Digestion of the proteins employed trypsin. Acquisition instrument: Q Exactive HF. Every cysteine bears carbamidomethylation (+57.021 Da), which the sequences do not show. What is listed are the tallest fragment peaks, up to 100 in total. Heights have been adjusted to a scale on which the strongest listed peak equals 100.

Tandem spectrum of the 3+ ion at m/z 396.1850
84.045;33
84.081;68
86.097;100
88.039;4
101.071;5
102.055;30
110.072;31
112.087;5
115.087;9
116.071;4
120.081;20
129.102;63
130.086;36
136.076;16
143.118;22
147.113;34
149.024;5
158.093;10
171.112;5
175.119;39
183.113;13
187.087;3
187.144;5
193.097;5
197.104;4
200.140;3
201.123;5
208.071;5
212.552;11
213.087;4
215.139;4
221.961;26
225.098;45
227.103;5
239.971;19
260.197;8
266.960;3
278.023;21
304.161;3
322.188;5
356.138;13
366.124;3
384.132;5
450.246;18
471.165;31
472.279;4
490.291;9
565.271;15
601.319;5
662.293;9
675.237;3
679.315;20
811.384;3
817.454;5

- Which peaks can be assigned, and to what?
  y1 +K = 147.113 | y2 +L = 260.197 | y4 +ET = 490.291 | b2 +SH = 225.098 | b3 +M = 356.138 | b4 +D = 471.165 | y1-H2O = 129.102 | y1-NH3 = 130.086 | y4-H2O = 472.279 | y5-H2O = 601.319 | a2 = 197.104 | int(HMD) = 384.132 | imm(E-H2O) = 84.045 | imm(K-NH3) = 84.081 | imm(L/I) = 86.097 | imm(D) = 88.039 | imm(E) = 102.055 | imm(H) = 110.072

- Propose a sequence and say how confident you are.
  {"SHMDPEETLK": "99%"}

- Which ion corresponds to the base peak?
  The ion at m/z 86.097 is imm(L/I), corresponding to the immonium ion of leucine or isoleucine.